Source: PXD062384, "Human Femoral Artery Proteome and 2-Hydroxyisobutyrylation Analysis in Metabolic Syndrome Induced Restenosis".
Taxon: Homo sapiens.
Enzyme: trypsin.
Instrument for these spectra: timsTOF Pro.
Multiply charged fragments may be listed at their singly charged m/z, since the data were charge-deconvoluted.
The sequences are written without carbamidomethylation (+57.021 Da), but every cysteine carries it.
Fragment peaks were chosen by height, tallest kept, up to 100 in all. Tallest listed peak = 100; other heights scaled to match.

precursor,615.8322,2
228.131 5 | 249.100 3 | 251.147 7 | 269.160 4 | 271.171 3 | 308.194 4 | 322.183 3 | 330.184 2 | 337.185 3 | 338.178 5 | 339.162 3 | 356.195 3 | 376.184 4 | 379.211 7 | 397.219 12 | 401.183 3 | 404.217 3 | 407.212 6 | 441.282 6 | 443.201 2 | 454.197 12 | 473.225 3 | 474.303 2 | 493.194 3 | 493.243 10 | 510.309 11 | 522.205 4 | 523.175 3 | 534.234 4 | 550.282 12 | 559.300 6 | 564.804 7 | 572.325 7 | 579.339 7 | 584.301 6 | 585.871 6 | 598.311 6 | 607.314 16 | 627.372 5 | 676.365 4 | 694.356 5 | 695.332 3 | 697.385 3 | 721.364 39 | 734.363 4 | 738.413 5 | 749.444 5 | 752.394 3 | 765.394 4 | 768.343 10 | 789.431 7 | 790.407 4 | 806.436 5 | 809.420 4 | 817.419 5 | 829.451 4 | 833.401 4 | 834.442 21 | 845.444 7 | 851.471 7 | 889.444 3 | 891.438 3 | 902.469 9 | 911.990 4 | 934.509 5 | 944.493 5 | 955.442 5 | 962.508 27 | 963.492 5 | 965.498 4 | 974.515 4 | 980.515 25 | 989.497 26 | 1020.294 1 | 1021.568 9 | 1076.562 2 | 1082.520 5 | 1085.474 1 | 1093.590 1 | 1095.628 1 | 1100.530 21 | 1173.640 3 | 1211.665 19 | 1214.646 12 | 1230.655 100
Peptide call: HIQNIDIQHL
Match confidence: near certain
Other possibilities: -
Molecular formula: C54H87N17O16
Calculated mass: 1229.6517 Da
Bonds covered: 8 of 9
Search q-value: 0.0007
Organism: Homo sapiens
Precursor neutral mass: 1229.650 Da
Specificity: one end was not made by the enzyme
Residues whose order the peaks leave open: I5-D6
Labelled peaks: y2 at 269.160 | y3 at 397.219 | y4 at 510.309 | y6 at 738.413 | y8 at 980.515 | y9 at 1093.590 | b2 at 251.147 | b3 at 379.211 | b4 at 493.243 | b6 at 721.364 | b7 at 834.442 | b8 at 962.508 | b9++ at 550.282 | y8-NH3 at 963.492 | y9-NH3 at 1076.562 | b7-NH3 at 817.419 | b8-H2O at 944.493 | b9-NH3 at 1082.520 | a8 at 934.509 | precursor-NH3++ at 607.314 | precursor at 1230.655 | internal IQN at 356.195